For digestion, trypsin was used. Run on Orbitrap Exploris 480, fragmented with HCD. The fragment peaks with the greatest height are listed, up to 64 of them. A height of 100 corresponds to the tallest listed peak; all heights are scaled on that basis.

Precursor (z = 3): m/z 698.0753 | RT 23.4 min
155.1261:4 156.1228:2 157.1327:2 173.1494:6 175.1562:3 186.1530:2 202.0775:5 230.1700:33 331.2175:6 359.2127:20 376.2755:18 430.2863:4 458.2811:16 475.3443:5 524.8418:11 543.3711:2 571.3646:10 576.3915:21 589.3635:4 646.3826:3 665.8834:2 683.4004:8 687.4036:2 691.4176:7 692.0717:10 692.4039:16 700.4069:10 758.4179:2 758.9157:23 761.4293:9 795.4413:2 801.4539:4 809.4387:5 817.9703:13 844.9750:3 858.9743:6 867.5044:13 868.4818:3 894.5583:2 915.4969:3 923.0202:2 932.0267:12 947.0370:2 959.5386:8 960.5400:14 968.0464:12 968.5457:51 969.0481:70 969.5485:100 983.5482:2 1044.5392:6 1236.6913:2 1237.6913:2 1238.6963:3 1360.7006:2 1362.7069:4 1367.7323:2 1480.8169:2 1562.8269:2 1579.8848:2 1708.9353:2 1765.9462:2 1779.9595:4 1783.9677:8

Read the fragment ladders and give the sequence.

Precursor record: m/z 698.0753 | charge 3+ | neutral mass 2091.204 Da.

y ladder, read from the C-terminal end, beginning with water plus a proton (19.018):
y1 376.2755: +357.2577 = K(+229.16)
y2 475.3443: +99.0688 = V
y3 576.3915: +101.0472 = T
y4 691.4176: +115.0261 = D
Mass difference, last y ion to MH+: 1400.79 = a stretch of undetermined residues

The b series goes from the N-terminus, and its starting value is a proton (1.007):
b1 359.2127: +358.2054 = E with the terminal +229.16
b2 458.2811: +99.0684 = V
b3 571.3646: +113.0835 = L/I
b4 700.4069: +129.0423 = E
b5 801.4539: +101.0470 = T
b6 915.4969: +114.0430 = N
b7 1044.5392: +129.0423 = E

From b 1044.5392, y 691.4176 and the neutral mass: 357.26 = K(+229.16)

The peptide that matches is (tmt)-EVIETNEK(tmt)DTVK(tmt), with a calculated mass of 2091.203 Da. The mass differences alone cannot distinguish L from I.

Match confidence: 99%
Ions assigned:
- 230.1700: intact tag
- 331.2175: a1
- 359.2127: b1
- 376.2755: y1
- 430.2863: a2
- 458.2811: b2
- 475.3443: y2
- 524.8418: y5^2+
- 543.3711: a3
- 571.3646: b3
- 576.3915: y3
- 589.3635: y6^2+
- 646.3826: y7^2+
- 691.4176: y4
- 692.0717: precursor-H2O^3+
- 692.4039: precursor-NH3^3+
- 700.4069: b4
- 758.9157: b9^2+
- 761.4293: y9^2+
- 801.4539: b5
- 809.4387: b10^2+
- 817.9703: y10^2+
- 858.9743: b11^2+
- 867.5044: y11^2+
- 915.4969: b6
- 1044.5392: b7